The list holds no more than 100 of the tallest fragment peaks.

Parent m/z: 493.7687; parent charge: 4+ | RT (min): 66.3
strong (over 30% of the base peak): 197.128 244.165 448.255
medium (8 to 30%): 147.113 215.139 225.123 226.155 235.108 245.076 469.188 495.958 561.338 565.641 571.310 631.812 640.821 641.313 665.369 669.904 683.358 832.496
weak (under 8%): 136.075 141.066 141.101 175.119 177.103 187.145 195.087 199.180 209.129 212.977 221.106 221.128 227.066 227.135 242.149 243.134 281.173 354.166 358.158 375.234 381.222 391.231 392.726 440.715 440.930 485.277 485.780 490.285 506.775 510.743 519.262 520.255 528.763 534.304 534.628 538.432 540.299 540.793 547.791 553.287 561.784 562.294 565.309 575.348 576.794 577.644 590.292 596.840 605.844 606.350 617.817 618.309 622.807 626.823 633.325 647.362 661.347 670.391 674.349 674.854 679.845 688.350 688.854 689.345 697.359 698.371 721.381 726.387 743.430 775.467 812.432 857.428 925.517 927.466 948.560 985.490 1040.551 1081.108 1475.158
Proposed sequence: ELEDFKLQHGTILGFPK
Reliability: secure
Formula: C92H142N22O26
Explained intensity: 55%
Cleavages seen: 13 of 16
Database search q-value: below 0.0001
Source protein: Glutamate dehydrogenase 1, mitochondrial (GLUD1, P00366)
Taxon: Bos taurus
Precursor neutral mass: 1971.046 Da
Order not fixed by the main ion series: E1-L2, L7-Q8, T11-I12
Peak assignments: 147.113: y1; 244.165: y2; 391.231: y3; 448.255: y4; 561.338: y5; 281.173: y5 2+; 775.467: y7; 832.496: y8; 485.277: y9 2+; 605.844: y11 2+; 669.904: y12 2+; 743.430: y13 2+; 495.958: y13 3+; 534.304: y14 3+; 243.134: b2; 226.155: y2-H2O; 227.135: y2-NH3; 540.299: y10-H2O 2+; 540.793: y10-NH3 2+; 596.840: y11-H2O 2+; 225.123: b2-H2O; 354.166: b3-H2O; 469.188: b4-H2O; 857.428: b7-H2O; 985.490: b8-H2O; 561.784: b9-H2O 2+; 590.292: b10-H2O 2+; 640.821: b11-H2O 2+; 641.313: b11-NH3 2+; 697.359: b12-H2O 2+; 215.139: a2; 195.087: int. HG; 227.066: int. ED-H2O; 242.149: int. LQ; 245.076: int. ED; 358.158: int. LED; 485.780: y9 2+ iso1; 606.350: y11 2+ iso1

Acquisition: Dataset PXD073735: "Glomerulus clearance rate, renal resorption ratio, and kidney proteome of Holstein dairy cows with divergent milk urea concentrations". Species: Bos taurus. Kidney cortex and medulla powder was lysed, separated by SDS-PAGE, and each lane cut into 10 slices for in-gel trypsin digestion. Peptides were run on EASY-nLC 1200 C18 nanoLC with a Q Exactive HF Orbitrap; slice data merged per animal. Sample conditions: strain: German Holstein; material: kidney cortex and medulla; medium: total mixed ration, 15% crude protein. The proteins had been digested by trypsin. These spectra were measured on Q Exactive HF.